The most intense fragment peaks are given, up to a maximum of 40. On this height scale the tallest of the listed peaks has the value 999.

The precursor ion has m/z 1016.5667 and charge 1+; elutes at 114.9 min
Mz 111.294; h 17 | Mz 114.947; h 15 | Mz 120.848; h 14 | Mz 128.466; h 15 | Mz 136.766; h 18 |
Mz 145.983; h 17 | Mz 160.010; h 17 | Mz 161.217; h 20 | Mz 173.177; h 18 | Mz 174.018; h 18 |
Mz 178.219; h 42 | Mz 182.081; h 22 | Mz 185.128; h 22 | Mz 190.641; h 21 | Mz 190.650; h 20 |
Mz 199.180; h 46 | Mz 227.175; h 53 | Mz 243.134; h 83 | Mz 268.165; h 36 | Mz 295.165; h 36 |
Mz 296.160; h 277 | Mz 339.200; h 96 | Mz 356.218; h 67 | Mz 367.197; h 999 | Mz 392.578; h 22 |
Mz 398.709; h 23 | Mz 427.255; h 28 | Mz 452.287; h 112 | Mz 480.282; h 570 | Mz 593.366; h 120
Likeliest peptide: [Gln->pyro-Glu]-QALALIELY
Assignment confidence: secure, 99%
Modified residues: cyclisation to pyroglutamate on the N-terminus | Elemental formula: C49H77N9O14 | Theoretical neutral mass: 1015.5590 Da | Precursor neutral mass: 1015.559 Da | Residues whose order the peaks leave open: Q1-L3
Fragment annotation:
182.081 → y(1)
185.128 → int AL
199.180 → int LI-28
227.175 → int LI
243.134 → int IE
268.165 → a(3)
295.165 → y(2)
296.160 → b(3)
339.200 → a(4)
356.218 → int LIE
367.197 → b(4)
427.255 → int ALIE
452.287 → a(5)
480.282 → b(5)
593.366 → b(6)

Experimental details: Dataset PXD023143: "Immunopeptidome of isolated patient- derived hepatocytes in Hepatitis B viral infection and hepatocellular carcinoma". The specimen is from Homo sapiens. Sample details: extract: HLA-I bound peptides (immunoprecipitation). The experiment did not involve protease digestion of the sample. The peptide ions were fragmented by HCD; the mass spectrometer was Orbitrap Fusion Lumos.